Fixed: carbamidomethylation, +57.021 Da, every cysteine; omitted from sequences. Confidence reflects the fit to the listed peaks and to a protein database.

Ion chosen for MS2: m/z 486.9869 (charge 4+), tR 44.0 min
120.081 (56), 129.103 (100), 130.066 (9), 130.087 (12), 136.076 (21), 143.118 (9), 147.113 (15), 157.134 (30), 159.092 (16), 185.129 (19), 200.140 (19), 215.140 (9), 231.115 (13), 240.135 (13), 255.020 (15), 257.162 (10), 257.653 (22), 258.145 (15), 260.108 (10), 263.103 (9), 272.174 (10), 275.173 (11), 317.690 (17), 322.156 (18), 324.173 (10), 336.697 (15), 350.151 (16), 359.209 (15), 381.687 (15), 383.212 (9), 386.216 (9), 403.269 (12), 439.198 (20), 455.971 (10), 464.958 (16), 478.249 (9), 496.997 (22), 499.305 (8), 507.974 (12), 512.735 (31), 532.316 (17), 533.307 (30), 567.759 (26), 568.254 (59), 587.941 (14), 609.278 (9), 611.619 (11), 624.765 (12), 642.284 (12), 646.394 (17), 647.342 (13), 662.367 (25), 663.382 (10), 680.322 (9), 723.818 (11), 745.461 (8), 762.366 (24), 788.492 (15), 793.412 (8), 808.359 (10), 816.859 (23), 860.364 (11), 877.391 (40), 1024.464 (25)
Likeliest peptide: LAKWYMQFDDDEKQK - confident, 99%
Elemental formula: C88H129N21O27S | Intensity explained: 70% | Backbone bonds with an ion: 13 of 14 | Source protein: AP-2 complex subunit sigma (AP2S1, P53680) | Protein's organism: Homo sapiens
Ions assigned: 120.081 (immonium F), 129.103 (y1-H2O+), 130.087 (y1-NH3+), 136.076 (immonium Y), 147.113 (y1+), 157.134 (a2+), 159.092 (immonium W), 185.129 (b2+), 200.140 (internal-AK), 257.162 (y2-H2O+), 257.653 (y4-H2O++), 258.145 (y2-NH3+), 260.108 (internal-MQ), 263.103 (internal-FD), 275.173 (y2+), 322.156 (internal-WY-CO), 324.173 (y5++), 350.151 (internal-WY), 381.687 (y6++), 403.269 (y3+), 439.198 (y7++), 478.249 (internal-KWY), 499.305 (b4+), 512.735 (y8++), 532.316 (y4+), 567.759 (y9-H2O++), 568.254 (y9-NH3++), 642.284 (y10++), 647.342 (y5+), 662.367 (b5+), 723.818 (y11++), 762.366 (y6+), 793.412 (b6+), 816.859 (y12++), 860.364 (y7-NH3+), 877.391 (y7+), 1024.464 (y8+)

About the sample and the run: In terms of species, the sample is from Homo sapiens. The protease here was trypsin. Fragmentation mode: HCD.